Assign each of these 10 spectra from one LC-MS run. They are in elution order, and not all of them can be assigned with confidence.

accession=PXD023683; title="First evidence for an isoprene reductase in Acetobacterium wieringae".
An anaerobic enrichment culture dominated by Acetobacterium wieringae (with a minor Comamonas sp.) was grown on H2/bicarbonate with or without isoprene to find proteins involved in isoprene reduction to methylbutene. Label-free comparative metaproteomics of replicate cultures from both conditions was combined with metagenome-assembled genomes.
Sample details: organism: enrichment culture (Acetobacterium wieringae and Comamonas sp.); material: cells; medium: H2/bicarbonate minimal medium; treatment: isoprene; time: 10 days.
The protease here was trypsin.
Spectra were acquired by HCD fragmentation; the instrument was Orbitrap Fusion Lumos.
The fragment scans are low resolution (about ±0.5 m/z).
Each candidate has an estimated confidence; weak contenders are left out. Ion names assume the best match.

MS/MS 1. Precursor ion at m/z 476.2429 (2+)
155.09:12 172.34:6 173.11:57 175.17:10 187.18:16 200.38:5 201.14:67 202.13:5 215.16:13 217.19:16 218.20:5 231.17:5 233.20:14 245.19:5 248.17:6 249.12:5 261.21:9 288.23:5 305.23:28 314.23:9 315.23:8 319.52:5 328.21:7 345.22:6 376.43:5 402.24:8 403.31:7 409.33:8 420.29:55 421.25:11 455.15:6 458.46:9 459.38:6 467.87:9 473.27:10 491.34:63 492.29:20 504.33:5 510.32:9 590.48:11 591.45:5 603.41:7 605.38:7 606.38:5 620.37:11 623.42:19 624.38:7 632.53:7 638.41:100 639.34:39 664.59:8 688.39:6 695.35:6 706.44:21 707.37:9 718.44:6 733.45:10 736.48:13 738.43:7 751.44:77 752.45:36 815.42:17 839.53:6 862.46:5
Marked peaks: 173.11 -> a2; 201.14 -> b2; 231.17 -> y2-NH3; 248.17 -> y2; 288.23 -> y3-NH3; 305.23 -> y3; 314.23 -> b3; 402.24 -> y4-H2O; 420.29 -> y4; 421.25 -> y4 isotope; 473.27 -> y5-H2O; 491.34 -> y5; 492.29 -> y5 isotope; 504.33 -> a5; 620.37 -> y6-H2O; 638.41 -> y6; 639.34 -> y6 isotope; 733.45 -> y7-H2O; 751.44 -> y7; 752.45 -> y7 isotope; 862.46 -> y8-H2O
Leading candidate: AEIFAN(+0.98)GTK (very high, 99%)

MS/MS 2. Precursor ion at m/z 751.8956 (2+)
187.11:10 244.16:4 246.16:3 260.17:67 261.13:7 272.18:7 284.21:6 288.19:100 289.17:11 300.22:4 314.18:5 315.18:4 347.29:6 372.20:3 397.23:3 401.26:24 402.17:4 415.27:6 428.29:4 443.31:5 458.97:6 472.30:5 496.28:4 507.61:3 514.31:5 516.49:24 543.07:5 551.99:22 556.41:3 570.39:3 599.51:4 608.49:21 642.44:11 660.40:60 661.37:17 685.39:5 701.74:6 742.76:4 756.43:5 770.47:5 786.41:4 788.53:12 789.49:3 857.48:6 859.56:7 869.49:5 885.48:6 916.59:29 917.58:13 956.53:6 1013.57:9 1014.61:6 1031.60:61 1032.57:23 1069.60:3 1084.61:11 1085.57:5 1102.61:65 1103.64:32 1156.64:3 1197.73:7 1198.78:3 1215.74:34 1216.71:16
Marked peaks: 246.16 -> y2; 260.17 -> a2; 288.19 -> b2; 347.29 -> y3; 401.26 -> b3; 402.17 -> b3 isotope; 458.97 -> y9++; 472.30 -> b4; 516.49 -> y10++; 551.99 -> y11++; 570.39 -> b5-NH3; 608.49 -> y12++; 642.44 -> y6-H2O; 660.40 -> y6; 661.37 -> y6 isotope; 770.47 -> y7-H2O; 788.53 -> y7; 789.49 -> y7 isotope; 859.56 -> y8; 916.59 -> y9; 917.58 -> y9 isotope; 1013.57 -> y10-H2O or a10; 1031.60 -> y10; 1032.57 -> y10 isotope; 1084.61 -> y11-H2O; 1102.61 -> y11; 1103.64 -> y11 isotope; 1156.64 -> b11; 1197.73 -> y12-H2O; 1215.74 -> y12; 1216.71 -> y12 isotope
Leading candidate: TWLAN(+0.98)GAKPTDTVK (very high, 98%)

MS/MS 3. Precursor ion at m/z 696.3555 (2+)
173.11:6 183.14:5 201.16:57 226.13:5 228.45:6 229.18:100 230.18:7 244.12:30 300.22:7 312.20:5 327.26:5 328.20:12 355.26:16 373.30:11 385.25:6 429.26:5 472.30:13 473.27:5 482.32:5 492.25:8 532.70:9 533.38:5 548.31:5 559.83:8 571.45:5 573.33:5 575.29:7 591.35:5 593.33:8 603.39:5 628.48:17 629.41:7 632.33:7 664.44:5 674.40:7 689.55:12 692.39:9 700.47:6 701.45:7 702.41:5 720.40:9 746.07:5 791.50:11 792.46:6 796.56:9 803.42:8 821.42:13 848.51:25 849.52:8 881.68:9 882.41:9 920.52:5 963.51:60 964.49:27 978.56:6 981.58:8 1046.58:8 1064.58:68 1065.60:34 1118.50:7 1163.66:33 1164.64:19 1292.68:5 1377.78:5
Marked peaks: 201.16 -> a2; 226.13 -> y2-H2O; 229.18 -> b2; 244.12 -> y2; 300.22 -> a3; 328.20 -> b3; 355.26 -> y3-H2O; 373.30 -> y3; 429.26 -> b4; 472.30 -> y4; 473.27 -> y4 isotope; 482.32 -> y9++; 532.70 -> y10++; 571.45 -> y5; 628.48 -> y6; 629.41 -> y6 isotope; 791.50 -> y7; 792.46 -> y7 isotope; 803.42 -> b8-H2O; 821.42 -> b8; 848.51 -> y8; 849.52 -> y8 isotope; 920.52 -> b9; 963.51 -> y9; 964.49 -> y9 isotope; 1046.58 -> y10-H2O; 1064.58 -> y10; 1065.60 -> y10 isotope; 1163.66 -> y11; 1164.64 -> y11 isotope; 1292.68 -> y12
Leading candidate: VEVTN(+0.98)GYGVVEPK (very high, 98%)

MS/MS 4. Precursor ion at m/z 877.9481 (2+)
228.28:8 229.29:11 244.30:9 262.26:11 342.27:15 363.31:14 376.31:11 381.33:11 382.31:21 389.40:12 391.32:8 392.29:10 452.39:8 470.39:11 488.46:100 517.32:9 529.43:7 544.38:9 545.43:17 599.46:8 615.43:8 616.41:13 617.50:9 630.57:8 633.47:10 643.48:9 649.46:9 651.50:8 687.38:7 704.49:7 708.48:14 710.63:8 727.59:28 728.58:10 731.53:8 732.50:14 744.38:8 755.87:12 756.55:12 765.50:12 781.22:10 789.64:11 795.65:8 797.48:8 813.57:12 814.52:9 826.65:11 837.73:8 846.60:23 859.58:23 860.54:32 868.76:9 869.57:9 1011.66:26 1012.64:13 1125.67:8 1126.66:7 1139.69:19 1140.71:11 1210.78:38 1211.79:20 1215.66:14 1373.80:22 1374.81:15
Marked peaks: 228.28 -> b2-NH3; 382.31 -> b3; 389.40 -> y3; 517.32 -> y4 or a4; 545.43 -> b4; 599.46 -> b5-NH3; 616.41 -> b5; 630.57 -> y5; 687.38 -> y12++; 710.63 -> y6-NH3; 727.59 -> y6; 728.58 -> y6 isotope; 744.38 -> b6; 826.65 -> y7; 1011.66 -> y9; 1012.64 -> y9 isotope; 1125.67 -> b10; 1139.69 -> y10; 1140.71 -> y10 isotope; 1210.78 -> y11; 1211.79 -> y11 isotope; 1373.80 -> y12; 1374.81 -> y12 isotope
Leading candidate: N(+0.98)EHYAQGQVPLQTLR (low, 55%); else NEHYAQ(+0.98)GQVPLQTLR (very low, 15%); else NEHYAQGQVPLQTLR isolated at M+1 (very low, 10%)

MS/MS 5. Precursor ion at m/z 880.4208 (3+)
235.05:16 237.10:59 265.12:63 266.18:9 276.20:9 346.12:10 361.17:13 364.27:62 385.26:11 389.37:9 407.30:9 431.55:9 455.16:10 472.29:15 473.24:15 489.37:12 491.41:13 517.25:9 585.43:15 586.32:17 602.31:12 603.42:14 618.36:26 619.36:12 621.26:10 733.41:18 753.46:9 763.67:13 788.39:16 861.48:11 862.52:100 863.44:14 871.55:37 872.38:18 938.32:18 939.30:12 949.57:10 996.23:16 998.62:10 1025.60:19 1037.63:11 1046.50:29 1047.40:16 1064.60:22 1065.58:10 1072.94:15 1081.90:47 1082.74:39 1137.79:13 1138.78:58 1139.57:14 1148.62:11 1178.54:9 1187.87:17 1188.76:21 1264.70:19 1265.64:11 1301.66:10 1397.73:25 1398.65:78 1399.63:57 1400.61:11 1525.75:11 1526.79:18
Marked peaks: 237.10 -> a2; 265.12 -> b2; 361.17 -> y3; 364.27 -> b3; 472.29 -> y4-NH3; 489.37 -> y4; 618.36 -> y5; 619.36 -> y5 isotope; 621.26 -> b11++; 733.41 -> y6; 862.52 -> y7; 863.44 -> y7 isotope; 996.23 -> y16++; 1025.60 -> y8; 1037.63 -> y17-H2O++; 1046.50 -> y17++; 1081.90 -> y18++; 1138.78 -> y19++; 1301.66 -> y10; 1398.65 -> y11; 1399.63 -> y11 isotope; 1526.79 -> y12
Leading candidate: TYVIATDTTFKPFEYEN(+0.98)EKGER (high, 95%)

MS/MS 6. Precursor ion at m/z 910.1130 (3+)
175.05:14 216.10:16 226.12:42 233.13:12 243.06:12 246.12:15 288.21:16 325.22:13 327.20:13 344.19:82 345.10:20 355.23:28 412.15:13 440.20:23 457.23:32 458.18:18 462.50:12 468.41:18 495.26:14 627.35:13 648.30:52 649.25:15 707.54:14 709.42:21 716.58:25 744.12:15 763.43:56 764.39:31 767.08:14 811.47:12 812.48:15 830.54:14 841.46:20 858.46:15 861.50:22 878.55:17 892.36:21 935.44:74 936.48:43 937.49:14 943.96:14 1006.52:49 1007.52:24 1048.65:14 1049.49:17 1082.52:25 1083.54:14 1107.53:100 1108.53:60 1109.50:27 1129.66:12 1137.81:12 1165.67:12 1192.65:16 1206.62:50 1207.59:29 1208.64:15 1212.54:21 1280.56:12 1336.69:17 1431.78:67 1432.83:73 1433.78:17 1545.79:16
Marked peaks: 175.05 -> y1; 216.10 -> b2; 327.20 -> b3-NH3; 344.19 -> b3; 457.23 -> b4; 468.41 -> y7++; 648.30 -> y4; 649.25 -> y4 isotope; 707.54 -> y12-H2O++; 716.58 -> y12++; 763.43 -> y5; 764.39 -> y5 isotope; 811.47 -> b8; 878.55 -> y6; 935.44 -> y7; 936.48 -> y7 isotope; 1006.52 -> y8; 1007.52 -> y8 isotope; 1082.52 -> b11; 1083.54 -> b11 isotope; 1107.53 -> y9; 1108.53 -> y9 isotope; 1165.67 -> b12-H2O; 1206.62 -> y10; 1207.59 -> y10 isotope; 1431.78 -> y12; 1432.83 -> y12 isotope; 1545.79 -> y13
Leading candidate: TNQIPSVALSATNPQVTAGN(+0.98)DYYFR (high, 95%)

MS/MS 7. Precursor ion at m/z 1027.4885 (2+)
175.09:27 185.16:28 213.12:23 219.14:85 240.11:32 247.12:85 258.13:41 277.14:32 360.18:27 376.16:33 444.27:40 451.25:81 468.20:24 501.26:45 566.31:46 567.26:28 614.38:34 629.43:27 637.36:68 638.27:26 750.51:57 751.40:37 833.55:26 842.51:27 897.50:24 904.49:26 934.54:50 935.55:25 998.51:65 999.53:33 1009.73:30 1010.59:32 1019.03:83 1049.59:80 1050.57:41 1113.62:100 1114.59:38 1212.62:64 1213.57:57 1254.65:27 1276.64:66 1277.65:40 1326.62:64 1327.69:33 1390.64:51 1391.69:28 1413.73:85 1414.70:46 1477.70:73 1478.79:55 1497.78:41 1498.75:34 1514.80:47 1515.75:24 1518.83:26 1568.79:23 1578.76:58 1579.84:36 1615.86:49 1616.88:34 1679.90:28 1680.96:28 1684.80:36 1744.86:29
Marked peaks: 240.11 -> b2-H2O; 258.13 -> b2; 444.27 -> y4; 468.20 -> b4-H2O; 501.26 -> y5; 614.38 -> y6 or b6; 833.55 -> y16-H2O++; 842.51 -> y16++; 1254.65 -> y11; 1326.62 -> b12; 1327.69 -> b12 isotope; 1497.78 -> y14; 1498.75 -> y14 isotope; 1568.79 -> y15; 1679.90 -> a16
Leading candidate: EQLDAGADYLDLNIGPAEK and a sodium ion in place of a proton (+21.982 Da), position not fixed by the fragments (high, 90%)

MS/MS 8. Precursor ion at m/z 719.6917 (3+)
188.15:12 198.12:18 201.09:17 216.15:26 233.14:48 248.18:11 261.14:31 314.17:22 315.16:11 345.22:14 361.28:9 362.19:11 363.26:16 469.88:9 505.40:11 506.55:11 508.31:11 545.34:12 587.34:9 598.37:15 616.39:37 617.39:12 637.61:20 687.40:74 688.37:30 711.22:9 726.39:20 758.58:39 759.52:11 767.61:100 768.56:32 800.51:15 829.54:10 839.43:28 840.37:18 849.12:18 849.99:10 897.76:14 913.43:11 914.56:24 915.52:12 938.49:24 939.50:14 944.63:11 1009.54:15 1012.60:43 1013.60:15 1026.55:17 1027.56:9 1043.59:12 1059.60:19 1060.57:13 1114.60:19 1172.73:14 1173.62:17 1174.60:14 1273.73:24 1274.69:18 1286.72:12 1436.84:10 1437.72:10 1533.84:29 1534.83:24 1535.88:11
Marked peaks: 188.15 -> a2; 198.12 -> b2-H2O; 216.15 -> b2; 248.18 -> y2; 345.22 -> b3-H2O; 361.28 -> y3; 363.26 -> b3; 508.31 -> y4; 637.61 -> y11++; 758.58 -> y6; 759.52 -> y6 isotope; 767.61 -> y13++; 829.54 -> y7; 849.12 -> y14++; 897.76 -> y15++; 944.63 -> y8; 1012.60 -> y17-H2O++; 1059.60 -> y9; 1060.57 -> y9 isotope; 1172.73 -> y10; 1273.73 -> y11; 1274.69 -> y11 isotope; 1436.84 -> y12; 1437.72 -> y12 isotope; 1533.84 -> y13; 1534.83 -> y13 isotope
Leading candidate: NTFPYPYTLDDAHLFITK isolated at M+1 (high, 90%)

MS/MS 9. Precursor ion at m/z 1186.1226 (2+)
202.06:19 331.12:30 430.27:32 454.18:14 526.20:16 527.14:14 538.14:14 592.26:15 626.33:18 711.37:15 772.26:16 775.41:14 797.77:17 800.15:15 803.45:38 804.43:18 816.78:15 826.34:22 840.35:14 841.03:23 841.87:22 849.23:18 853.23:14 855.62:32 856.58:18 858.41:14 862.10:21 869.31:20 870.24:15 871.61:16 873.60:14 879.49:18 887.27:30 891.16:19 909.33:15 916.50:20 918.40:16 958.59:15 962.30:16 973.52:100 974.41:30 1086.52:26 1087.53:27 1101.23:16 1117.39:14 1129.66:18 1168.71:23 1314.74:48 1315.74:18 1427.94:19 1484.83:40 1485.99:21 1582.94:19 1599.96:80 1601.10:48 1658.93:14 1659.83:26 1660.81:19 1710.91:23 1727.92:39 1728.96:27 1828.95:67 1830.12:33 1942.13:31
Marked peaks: 202.06 -> b2; 331.12 -> b3; 430.27 -> b4; 526.20 -> b5-NH3; 626.33 -> b6-H2O; 772.26 -> b7; 803.45 -> y7; 804.43 -> y7 isotope; 855.62 -> y16-H2O++; 869.31 -> b8-H2O; 887.27 -> b8; 916.50 -> y8; 973.52 -> y9; 974.41 -> y9 isotope; 1086.52 -> y10; 1168.71 -> y11-NH3; 1314.74 -> y12; 1315.74 -> y12 isotope; 1427.94 -> y13; 1484.83 -> y14; 1485.99 -> y14 isotope; 1599.96 -> y15; 1601.10 -> y15 isotope; 1710.91 -> y16-NH3; 1727.92 -> y16; 1728.96 -> y16 isotope; 1828.95 -> y17; 1830.12 -> y17 isotope; 1942.13 -> y18
Leading candidate: SNEVLTQN(+0.98)GIEVIGIEASELVR (very high, 99%)

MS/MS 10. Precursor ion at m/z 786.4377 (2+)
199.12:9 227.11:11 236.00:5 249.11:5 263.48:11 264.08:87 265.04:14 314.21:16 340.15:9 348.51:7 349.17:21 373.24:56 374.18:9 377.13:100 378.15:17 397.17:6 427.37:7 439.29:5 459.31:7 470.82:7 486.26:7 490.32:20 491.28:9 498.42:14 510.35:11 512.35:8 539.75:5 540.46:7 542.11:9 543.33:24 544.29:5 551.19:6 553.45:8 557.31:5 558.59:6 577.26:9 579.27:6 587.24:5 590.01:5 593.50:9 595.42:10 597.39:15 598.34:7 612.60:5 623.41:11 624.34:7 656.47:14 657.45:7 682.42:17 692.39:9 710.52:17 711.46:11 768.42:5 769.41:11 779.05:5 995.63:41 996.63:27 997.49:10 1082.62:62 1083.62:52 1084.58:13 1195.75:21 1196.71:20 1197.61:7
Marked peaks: 236.00 -> a2; 264.08 -> b2; 349.17 -> a3; 373.24 -> y3; 374.18 -> y3 isotope; 377.13 -> b3; 378.15 -> b3 isotope; 486.26 -> y4; 490.32 -> b4; 491.28 -> b4 isotope; 498.42 -> y9++; 542.11 -> y10++; 543.33 -> y5; 544.29 -> y5 isotope; 577.26 -> b5; 656.47 -> y6; 657.45 -> y6 isotope; 769.41 -> y7; 995.63 -> y9; 996.63 -> y9 isotope; 1082.62 -> y10; 1083.62 -> y10 isotope; 1195.75 -> y11; 1196.71 -> y11 isotope
Leading candidate: (+43.01)-GYLISPEILGLPEK (high, 85%)